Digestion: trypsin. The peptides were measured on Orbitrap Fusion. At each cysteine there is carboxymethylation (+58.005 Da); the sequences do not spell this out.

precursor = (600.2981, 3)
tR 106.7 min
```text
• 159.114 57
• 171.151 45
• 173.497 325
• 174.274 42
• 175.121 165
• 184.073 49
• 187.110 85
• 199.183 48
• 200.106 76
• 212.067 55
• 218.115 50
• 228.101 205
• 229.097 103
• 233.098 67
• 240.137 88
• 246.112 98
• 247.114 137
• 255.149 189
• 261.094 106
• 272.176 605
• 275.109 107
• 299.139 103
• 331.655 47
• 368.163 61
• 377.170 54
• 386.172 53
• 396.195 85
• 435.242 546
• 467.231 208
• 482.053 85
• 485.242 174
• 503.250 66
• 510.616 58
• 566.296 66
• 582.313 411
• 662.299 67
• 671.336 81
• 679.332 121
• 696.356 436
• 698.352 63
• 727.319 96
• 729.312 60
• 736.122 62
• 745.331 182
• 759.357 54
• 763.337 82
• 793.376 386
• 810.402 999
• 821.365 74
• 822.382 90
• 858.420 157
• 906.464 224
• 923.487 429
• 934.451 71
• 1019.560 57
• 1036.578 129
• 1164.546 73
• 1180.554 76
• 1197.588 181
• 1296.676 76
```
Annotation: y1 +R (175.121), y2 +P (272.176), y3 +Y (435.242), y4 +F (582.313), y5 +N (696.356), y6 +N (810.402), y7 +L (923.487), y8 +L (1036.578), y9 +C (1197.588), y10 +V (1296.676), b3 +SGT (246.112), b6 +ASV (503.250), b8 +VC (763.337), y2-NH3 (255.149), y5-NH3 (679.332), y6-NH3 (793.376), y7-NH3 (906.464), y8-NH3 (1019.560), y9-NH3 (1180.554), b3-H2O (228.101), b4-H2O (299.139), b5-H2O (386.172), b6-H2O (485.242), b8-H2O (745.331), b9-H2O (858.420), a3 (218.115), internal-SV-CO (159.114), internal-SV (187.110), internal-NN (229.097), internal-VC-CO (233.098), internal-CL-CO (247.114), internal-VC (261.094), internal-CL (275.109)
Top candidate: SGTASVVCLLNNFYPR - 0.99
Modifications: only the fixed ones; Monoisotopic mass: 1797.8720 Da; Error: +0.3 ppm; Explained intensity: 76%; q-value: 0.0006; Measured neutral mass: 1797.872 Da; Residues the ladder does not order: S1-T3, A4-V6